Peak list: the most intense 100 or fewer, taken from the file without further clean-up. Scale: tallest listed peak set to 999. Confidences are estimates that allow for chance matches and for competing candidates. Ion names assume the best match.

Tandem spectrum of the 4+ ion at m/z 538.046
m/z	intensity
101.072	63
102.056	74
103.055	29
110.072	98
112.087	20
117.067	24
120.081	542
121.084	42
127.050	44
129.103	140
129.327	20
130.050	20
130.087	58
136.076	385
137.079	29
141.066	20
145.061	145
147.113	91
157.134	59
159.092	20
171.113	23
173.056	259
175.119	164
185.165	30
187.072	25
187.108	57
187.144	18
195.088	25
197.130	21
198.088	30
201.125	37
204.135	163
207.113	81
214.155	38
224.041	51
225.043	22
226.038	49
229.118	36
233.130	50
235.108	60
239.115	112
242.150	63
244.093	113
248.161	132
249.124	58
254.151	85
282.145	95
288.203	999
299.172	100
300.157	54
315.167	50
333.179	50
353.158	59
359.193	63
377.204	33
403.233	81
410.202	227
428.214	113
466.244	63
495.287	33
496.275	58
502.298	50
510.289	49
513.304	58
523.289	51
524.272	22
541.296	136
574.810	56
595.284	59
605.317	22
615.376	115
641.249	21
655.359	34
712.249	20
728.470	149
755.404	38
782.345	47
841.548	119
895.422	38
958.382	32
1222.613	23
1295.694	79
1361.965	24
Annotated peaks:
y1 175.119
y2 288.203
y3 403.233
y4 502.298
y5 615.376
y6 728.470
y7 841.548
y14²⁺ 755.404
b2 187.072
b3 300.157
b4 428.214
b5 541.296
b3-H2O 282.145
b4-H2O 410.202
b5-H2O 523.289
b5-NH3 524.272
a1 102.056
a5 513.304
internal GIQ 299.172
Imm-Q 101.072
Imm-H 110.072
Imm-R-NH3 112.087
Possible peptides: {"EGIQLVSGGTDNHLILVDLR": "near certain"}
PTMs: none
Chemical formula: C93H157N27O31
Calculated monoisotopic mass: 2148.1539 Da
Explained intensity: 40%
Bonds covered: 12 of 19
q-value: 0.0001
Protein match: Serine hydroxymethyltransferase (glyA, P39148)
Residues: 299-318
Species: Bacillus subtilis
Order not shown by the fragments: E1-G2, S7-H13

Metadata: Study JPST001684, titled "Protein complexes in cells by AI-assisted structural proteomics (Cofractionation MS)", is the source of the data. Origin (species): Bacillus subtilis subsp. subtilis str. 168. Protease for the digest: trypsin. The experiment used Q Exactive as its mass spectrometer.